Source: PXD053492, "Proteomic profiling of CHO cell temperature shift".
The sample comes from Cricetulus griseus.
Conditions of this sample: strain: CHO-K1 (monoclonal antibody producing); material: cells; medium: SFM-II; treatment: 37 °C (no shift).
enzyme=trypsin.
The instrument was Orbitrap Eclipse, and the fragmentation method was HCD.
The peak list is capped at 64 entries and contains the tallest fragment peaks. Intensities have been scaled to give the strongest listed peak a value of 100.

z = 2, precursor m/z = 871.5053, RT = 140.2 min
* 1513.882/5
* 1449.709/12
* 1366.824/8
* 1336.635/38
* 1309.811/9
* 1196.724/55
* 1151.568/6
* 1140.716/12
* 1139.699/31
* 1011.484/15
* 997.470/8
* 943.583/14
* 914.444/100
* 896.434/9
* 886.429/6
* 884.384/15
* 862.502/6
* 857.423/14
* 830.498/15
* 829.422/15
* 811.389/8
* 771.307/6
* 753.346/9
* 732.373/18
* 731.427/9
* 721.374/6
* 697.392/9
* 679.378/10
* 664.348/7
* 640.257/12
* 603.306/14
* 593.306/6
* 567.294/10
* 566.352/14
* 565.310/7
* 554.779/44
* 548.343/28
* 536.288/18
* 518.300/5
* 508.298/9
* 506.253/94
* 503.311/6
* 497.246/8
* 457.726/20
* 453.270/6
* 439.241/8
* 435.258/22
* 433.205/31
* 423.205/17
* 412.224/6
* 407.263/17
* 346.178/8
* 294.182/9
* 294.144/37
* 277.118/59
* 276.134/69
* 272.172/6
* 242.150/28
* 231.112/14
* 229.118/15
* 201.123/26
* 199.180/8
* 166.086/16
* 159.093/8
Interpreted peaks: {"503.311": "y5", "731.427": "y7", "830.498": "y8", "943.583": "y9", "1139.699": "y11", "1196.724": "y12", "1309.811": "y13", "1366.824": "y14", "1513.882": "y15", "229.118": "b2", "433.205": "b4", "603.306": "b6", "201.123": "a2", "862.502": "prec-H2O++"}
ID: DIFGLGPVLVLDAATLK [high, 99%]
Modified residues: none
Formula: C82H136N18O23
Calculated mass: 1741.0026 Da
Mass error: -3.7 ppm
Intensity explained: 21%
Residues whose order the peaks leave open: D1-I2, P7-V8, L11-D12, A13-K17